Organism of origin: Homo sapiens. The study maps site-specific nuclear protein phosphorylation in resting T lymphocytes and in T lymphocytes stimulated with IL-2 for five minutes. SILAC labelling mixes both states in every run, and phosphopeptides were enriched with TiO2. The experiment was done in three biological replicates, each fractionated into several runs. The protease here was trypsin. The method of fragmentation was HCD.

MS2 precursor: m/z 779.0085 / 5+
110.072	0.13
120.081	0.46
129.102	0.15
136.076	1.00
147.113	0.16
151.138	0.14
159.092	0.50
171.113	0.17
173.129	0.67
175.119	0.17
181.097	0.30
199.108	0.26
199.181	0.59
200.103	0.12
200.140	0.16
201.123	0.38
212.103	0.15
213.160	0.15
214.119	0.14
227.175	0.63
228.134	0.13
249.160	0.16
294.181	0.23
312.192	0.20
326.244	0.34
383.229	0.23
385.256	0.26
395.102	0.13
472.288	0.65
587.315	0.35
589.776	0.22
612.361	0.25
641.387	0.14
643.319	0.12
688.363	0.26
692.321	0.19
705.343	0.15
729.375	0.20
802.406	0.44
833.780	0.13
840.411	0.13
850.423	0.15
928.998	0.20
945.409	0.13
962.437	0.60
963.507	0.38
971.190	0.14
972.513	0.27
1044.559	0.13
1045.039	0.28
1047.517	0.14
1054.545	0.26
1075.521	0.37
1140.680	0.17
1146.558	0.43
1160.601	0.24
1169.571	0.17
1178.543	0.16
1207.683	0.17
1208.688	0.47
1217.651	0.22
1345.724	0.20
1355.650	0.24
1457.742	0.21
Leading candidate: LLVVTDPRADHQPLTEASYVNLPTIALC(cam)NTDSPLR via the M+1 peak
Conf.: 0.90
Elemental formula: C170H277N47O55S; Cleavages seen: 17 of 34; Measured neutral mass: 3890.006 Da (M+1 peak); Order not fixed by the main ion series: V4-D6, P7-Q12, P13-A17, Y19-N21, P23-I25, P33-L34
Ions assigned:
110.072 immonium H
136.076 immonium Y
171.113 int. PT-CO
173.129 int. VT-CO
175.119 y1
181.097 int. PT-H2O
199.108 int. PT
199.181 a2
201.123 int. VT
213.160 int. LV
214.119 int. VN
227.175 b2
228.134 y4-NH3 2+
294.181 int. PLT-H2O
312.192 int. PLT
326.244 b3
383.229 int. PTIA
385.256 y3
472.288 y4
587.315 y5
641.387 b6
688.363 y6
705.343 int. PRADHQ
729.375 y13 2+
802.406 y7
928.998 b17 2+
945.409 y8-NH3
962.437 y8
963.507 b18-H2O 2+
972.513 b18 2+
1045.039 b19-H2O 2+
1075.521 y9
1146.558 y10
1160.601 b21 2+
1345.724 b12
1457.742 y13